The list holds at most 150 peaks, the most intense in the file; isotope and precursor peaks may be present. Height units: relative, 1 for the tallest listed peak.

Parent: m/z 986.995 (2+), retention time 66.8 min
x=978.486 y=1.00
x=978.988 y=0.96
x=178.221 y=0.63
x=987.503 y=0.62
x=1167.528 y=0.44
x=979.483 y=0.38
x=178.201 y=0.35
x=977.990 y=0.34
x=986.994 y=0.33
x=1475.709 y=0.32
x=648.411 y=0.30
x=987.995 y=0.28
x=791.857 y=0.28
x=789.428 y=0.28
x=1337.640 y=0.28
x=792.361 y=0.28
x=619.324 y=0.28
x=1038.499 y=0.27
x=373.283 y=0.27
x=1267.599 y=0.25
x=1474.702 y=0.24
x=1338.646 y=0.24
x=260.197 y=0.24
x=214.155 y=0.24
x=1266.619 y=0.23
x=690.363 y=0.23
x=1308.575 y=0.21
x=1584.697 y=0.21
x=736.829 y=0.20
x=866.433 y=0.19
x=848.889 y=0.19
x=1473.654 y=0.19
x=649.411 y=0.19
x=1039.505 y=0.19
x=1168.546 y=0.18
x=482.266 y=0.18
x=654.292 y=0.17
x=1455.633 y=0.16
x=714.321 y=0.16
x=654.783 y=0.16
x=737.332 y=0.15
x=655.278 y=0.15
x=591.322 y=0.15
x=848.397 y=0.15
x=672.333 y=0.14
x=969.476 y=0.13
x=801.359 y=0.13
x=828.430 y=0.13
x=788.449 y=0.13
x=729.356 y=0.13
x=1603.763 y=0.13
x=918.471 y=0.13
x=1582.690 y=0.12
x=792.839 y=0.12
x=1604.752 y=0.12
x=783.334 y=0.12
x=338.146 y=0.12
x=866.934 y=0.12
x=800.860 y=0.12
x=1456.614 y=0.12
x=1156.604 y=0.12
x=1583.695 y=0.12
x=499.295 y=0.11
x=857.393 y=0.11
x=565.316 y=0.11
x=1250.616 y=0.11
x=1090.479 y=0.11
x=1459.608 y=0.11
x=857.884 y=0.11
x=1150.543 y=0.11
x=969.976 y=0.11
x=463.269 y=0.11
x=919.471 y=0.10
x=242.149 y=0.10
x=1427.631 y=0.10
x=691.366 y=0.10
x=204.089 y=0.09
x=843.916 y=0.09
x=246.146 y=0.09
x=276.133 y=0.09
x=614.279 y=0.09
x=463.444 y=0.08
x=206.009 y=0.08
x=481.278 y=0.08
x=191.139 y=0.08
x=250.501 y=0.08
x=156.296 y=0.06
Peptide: QLKEHAVEGDCDFQLLK [99%]
Formula: C86H137N23O28S
Calculated monoisotopic mass: 1971.9724 Da
Explained intensity: 72%
Bonds covered: 12 of 16
Order taken from the database: Q1-L2, G9-D10, C11-D12, L16-K17
Fragment assignments:
  260.197 y2
  373.283 y3
  648.411 y5
  866.433 y7
  1038.499 y9
  1167.528 y10
  1266.619 y11
  1337.640 y12
  1474.702 y13
  1603.763 y14
  242.149 b2
  499.295 b4
  736.829 b13++
  800.860 b14++
  857.393 b15++
  729.356 y13-NH3++
  481.278 b4-H2O
  482.266 b4-NH3
  619.324 b5-NH3
  690.363 b6-NH3
  788.449 b7-H2O
  789.428 b7-NH3
  918.471 b8-NH3
  1308.575 b12-NH3
  654.292 b12-H2O++
  654.783 b12-NH3++
  1455.633 b13-NH3
  1582.690 b14-H2O
  791.857 b14-H2O++
  848.397 b15-H2O++
  848.889 b15-NH3++
  214.155 a2
  977.990 precursor-H2O++
  978.486 precursor-NH3++
  986.994 precursor++
  276.133 internal FQ
  338.146 internal EHA
  649.411 y5 13C
  691.366 b6-NH3 13C
  737.332 b13++ 13C
  792.361 b14-H2O++ 13C
  801.359 b14++ 13C
  919.471 b8-NH3 13C
  978.988 precursor-NH3++ 13C
  979.483 precursor-NH3++ 13C2
  987.503 precursor++ 13C
  987.995 precursor++ 13C2
  1039.505 y9 13C
  1338.646 y12 13C
  1475.709 y13 13C
  1583.695 b14-H2O 13C
  1584.697 b14-H2O 13C2

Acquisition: The sample was sourced from Macaca mulatta. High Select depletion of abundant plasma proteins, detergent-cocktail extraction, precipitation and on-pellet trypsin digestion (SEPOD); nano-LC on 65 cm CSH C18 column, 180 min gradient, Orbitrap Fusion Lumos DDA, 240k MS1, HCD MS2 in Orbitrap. Conditions of this sample: material: depleted plasma; health: cortical injury of primary motor cortex; time: 14 days after injury (before second infusion). Proteolysis: trypsin. Acquired on Orbitrap Fusion Lumos with HCD.